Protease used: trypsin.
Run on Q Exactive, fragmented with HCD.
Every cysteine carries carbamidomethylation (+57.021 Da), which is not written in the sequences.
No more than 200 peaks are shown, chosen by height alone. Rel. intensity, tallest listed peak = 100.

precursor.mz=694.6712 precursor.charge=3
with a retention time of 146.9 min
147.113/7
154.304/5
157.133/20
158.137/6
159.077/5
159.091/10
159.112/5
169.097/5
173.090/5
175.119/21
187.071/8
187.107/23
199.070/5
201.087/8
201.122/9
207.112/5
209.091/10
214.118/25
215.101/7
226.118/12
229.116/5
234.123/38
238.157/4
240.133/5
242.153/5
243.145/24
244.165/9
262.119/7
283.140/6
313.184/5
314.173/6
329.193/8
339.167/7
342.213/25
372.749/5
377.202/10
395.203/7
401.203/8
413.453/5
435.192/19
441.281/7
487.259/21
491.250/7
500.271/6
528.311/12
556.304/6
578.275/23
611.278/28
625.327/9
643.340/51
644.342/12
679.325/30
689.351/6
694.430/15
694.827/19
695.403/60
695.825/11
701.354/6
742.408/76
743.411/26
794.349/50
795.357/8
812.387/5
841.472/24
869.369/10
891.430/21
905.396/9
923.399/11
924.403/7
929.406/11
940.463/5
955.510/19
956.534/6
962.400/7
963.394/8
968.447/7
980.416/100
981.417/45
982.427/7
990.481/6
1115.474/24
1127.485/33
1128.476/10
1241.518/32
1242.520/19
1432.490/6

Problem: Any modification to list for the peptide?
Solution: No modification to report.

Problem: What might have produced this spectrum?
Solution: NKVSVDVVNFGEDTSNTEK, 0.99

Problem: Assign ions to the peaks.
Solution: y1 +K (147.113), y3 +TE (377.202), y4 +N (491.250), y5 +S (578.275), y6 +T (679.325), y7 +D (794.349), y8 +E (923.399), y9 +G (980.416), y10 +F (1127.485), y11 +N (1241.518), b2 +NK (243.145), b3 +V (342.213), b5 +SV (528.311), b6 +D (643.340), b7 +V (742.408), b8 +V (841.472), b9 +N (955.510), b18++ (968.447), y9-H2O (962.400), y9-NH3 (963.394), b2-NH3 (226.118), b6-H2O (625.327), internal GE-CO (159.077), internal VS-CO (159.112), internal VS-H2O (169.097), internal GE (187.071), internal VS (187.107), internal VN (214.118), internal VD (215.101), internal NF-CO (234.123), internal NF (262.119), internal VVN (313.184), internal VSVD (401.203), b6 M+1 (644.342), b7 M+1 (743.411), y7 M+1 (795.357), y8 M+1 (924.403), y9 M+1 (981.417), y9 M+2 (982.427), y11 M+1 (1242.520)

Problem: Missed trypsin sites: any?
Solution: Cleavage was missed after K2, for a total of 1.

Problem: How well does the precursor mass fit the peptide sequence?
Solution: By calculation the m/z is 694.6710, which means an error of +0.2 ppm.

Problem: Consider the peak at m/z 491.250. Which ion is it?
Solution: The signal at m/z 491.250 is annotated y4: the last 4 residues (NTEK), charge 1+.